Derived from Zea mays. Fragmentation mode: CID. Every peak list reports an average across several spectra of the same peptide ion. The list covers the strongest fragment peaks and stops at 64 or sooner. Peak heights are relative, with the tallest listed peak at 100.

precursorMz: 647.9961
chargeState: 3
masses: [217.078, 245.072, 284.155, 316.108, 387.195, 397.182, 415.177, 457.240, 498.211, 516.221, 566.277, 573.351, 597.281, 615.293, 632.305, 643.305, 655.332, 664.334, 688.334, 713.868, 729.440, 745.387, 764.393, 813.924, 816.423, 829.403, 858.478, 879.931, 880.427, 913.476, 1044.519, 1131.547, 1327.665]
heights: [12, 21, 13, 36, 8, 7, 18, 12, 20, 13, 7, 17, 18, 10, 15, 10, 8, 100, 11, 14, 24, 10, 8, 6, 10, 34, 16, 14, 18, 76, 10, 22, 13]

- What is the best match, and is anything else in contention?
  1. DEAVTVPVSMPAIYQGHK (high, 99%)

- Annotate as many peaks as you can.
  664.334 → y12^2
913.476 → y8
316.108 → b3
1131.547 → y10
245.072 → b2
498.211 → b5-H2O
415.177 → b4
597.281 → b6-H2O
880.427 → b9-H2O
632.305 → y5
713.868 → y13^2
284.155 → int PVS
1327.665 → y12
516.221 → b5
217.078 → a2
457.240 → y8^2
816.423 → y7
615.293 → b6
745.387 → y6
1044.519 → y9
655.332 → y12-H2O^2
764.393 → y14^2
566.277 → y10^2
813.924 → y15^2

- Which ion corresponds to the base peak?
  The ion observed at m/z 664.334 is y12^2. It represents the last 12 residues (PVSMPAIYQGHK), charge 2+.

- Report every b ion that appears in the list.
  b2, b3, b4, b5 and b6.